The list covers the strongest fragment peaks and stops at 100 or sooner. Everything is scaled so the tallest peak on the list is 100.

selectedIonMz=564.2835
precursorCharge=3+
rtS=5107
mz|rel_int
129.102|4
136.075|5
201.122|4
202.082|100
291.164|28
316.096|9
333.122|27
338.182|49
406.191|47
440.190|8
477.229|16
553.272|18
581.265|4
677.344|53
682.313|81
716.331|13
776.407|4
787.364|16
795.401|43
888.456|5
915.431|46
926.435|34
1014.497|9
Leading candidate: SSQHIYAQVISADGSK
Probability correct: 99%
PTMs: none
Elemental formula: C72H115N21O26
Mass error: -2.1 ppm
Source protein: Large ribosomal subunit protein uL18 (rplR, Q88QL9)
Organism: Pseudomonas putida
Annotation:
291.164	y3
406.191	y4
477.229	y5
677.344	y7
776.407	y8
440.190	b4
553.272	b5
716.331	b6
787.364	b7
915.431	b8
1014.497	b9
129.102	y1-18
201.122	IS internal
136.075	immonium Y

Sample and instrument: Species: Pseudomonas putida KT2440. Recorded for this sample: strain: PaW85 (KT2440 isogenic); material: whole cells; genotype: wild type; medium: M9 glucose + casamino acids; time: mid-log phase. The digestion used trypsin. Tandem mass spectra were obtained on LTQ Orbitrap XL.